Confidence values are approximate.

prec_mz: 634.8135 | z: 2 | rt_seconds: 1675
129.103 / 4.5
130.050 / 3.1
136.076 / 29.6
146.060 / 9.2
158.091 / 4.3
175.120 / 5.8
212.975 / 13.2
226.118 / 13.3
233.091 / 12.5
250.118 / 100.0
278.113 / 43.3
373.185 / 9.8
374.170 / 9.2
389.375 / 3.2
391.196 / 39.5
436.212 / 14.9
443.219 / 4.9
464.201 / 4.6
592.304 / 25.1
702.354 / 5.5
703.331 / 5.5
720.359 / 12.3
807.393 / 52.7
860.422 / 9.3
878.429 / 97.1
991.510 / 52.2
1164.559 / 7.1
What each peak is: immonium Y (136.076) | y1-NH3 (158.091) | y1 (175.120) | a2 (250.118) | b2 (278.113) | b3-H2O (373.185) | b3-NH3 (374.170) | b3 (391.196) | y4 (436.212) | y6 (592.304) | y7-H2O (702.354) | y7-NH3 (703.331) | y7 (720.359) | y8 (807.393) | y9-H2O (860.422) | y9 (878.429) | y10 (991.510)
Putative IDs:
#1 NYLASQGVSSSR (prob. 99%)
Modifications: none
Elemental formula: C52H85N17O20
Calculated mass: 1267.6157 Da
Precursor mass error: -2.5 ppm
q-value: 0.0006
Neutral mass: 1267.612 Da
Residues the ladder does not order: N1-Y2, G7-V8

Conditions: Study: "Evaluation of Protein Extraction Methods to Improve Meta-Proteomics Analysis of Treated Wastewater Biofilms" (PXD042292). Cleaved with trypsin. MS/MS acquired on Q Exactive HF.